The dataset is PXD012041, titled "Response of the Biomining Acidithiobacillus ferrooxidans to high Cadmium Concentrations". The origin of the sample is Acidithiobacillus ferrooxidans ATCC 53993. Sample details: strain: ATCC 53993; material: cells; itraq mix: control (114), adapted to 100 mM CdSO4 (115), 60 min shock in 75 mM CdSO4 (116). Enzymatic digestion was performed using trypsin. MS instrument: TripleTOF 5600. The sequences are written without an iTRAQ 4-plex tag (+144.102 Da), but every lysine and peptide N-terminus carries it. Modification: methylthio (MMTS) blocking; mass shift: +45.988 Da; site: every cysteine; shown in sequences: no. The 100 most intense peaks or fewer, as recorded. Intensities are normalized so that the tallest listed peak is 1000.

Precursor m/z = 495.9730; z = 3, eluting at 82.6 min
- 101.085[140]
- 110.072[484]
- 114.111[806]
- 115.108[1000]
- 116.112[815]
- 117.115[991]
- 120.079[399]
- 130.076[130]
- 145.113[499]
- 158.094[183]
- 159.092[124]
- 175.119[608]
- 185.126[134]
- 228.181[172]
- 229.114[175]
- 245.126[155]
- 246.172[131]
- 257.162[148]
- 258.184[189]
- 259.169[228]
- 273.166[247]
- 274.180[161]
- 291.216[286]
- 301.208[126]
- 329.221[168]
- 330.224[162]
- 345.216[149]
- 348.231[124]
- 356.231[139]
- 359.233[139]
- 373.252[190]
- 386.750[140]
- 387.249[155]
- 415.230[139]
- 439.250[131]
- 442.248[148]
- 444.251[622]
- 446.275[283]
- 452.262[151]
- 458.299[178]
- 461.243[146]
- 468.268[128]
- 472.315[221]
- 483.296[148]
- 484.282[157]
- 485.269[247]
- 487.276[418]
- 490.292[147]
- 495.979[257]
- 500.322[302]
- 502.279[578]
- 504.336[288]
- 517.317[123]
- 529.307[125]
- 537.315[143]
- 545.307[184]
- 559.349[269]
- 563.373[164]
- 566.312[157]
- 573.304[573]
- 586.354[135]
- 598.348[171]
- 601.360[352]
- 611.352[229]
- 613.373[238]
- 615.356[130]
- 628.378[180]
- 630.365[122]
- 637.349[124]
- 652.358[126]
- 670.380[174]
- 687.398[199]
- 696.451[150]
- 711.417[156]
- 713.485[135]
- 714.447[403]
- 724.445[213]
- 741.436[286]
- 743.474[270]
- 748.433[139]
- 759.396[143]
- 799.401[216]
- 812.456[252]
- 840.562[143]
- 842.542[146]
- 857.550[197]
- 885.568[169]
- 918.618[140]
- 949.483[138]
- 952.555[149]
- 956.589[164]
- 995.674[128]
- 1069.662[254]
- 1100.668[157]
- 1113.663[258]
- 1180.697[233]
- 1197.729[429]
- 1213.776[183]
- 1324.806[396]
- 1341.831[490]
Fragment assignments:
175.119 → y1 +R
373.252 → y3 +VV
601.360 → y5 +VE
714.447 → y6 +L
1100.668 → y8 +NK
1213.776 → y9 +L
273.166 → b1 +Q
386.750 → b4(2+) +LNK
885.568 → b5 +L
1113.663 → b7 +VE
158.094 → y1-NH3
257.162 → y2-NH3
356.231 → y3-NH3
484.282 → y4-H2O
485.269 → y4-NH3
696.451 → y6-H2O
495.979 → parent(3+)
114.111 → reporter ion
115.108 → reporter ion
116.112 → reporter ion
117.115 → reporter ion
Peptide: QLNKLVEVVR
Assignment confidence: 0.99
Lower-ranked matches: none in contention
Monoisotopic mass: 1484.9282 Da
Share of listed intensity explained: 31%
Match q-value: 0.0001
Taxon: Acidithiobacillus ferrooxidans
Precursor neutral mass: 1484.897 Da
Residues the ladder does not order: N3-K4, V6-E7